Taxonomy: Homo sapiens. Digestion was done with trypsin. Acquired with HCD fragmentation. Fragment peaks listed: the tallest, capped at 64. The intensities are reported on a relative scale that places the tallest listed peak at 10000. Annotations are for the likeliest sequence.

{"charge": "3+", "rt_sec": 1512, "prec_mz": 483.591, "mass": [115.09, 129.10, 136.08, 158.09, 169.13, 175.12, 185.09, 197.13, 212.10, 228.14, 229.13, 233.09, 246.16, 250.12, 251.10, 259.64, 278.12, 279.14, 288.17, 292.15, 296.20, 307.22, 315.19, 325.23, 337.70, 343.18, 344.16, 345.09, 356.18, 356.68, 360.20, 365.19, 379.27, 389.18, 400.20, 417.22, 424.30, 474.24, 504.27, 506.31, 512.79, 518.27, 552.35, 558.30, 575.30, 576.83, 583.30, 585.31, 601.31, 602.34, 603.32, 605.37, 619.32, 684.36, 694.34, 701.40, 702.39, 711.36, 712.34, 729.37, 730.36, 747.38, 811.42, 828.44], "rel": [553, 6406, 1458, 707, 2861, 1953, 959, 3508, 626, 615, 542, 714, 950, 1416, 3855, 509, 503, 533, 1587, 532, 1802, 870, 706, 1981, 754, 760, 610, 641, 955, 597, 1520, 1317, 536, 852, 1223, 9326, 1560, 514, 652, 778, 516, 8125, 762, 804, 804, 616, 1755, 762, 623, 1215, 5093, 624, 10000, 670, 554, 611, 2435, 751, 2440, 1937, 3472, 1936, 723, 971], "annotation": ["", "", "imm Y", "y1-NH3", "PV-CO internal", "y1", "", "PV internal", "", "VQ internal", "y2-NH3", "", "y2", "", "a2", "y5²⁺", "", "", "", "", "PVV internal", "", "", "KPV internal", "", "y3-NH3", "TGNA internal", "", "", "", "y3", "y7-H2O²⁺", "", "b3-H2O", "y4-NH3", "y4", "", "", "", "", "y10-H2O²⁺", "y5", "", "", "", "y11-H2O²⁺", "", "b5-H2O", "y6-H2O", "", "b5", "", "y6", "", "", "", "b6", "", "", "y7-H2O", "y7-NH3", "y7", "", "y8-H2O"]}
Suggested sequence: N(deam)YKPVVQTTGNAR
Estimated confidence: secure
Calculated monoisotopic mass: 1447.7419 Da | Matched intensity: 68% | Cleavages seen: 8 of 12 | From protein: Neutral cholesterol ester hydrolase 1 (NCEH1, Q6PIU2) | Residues: 299-311 | Protein's organism: Homo sapiens | Stretches of unproven order: N1-V5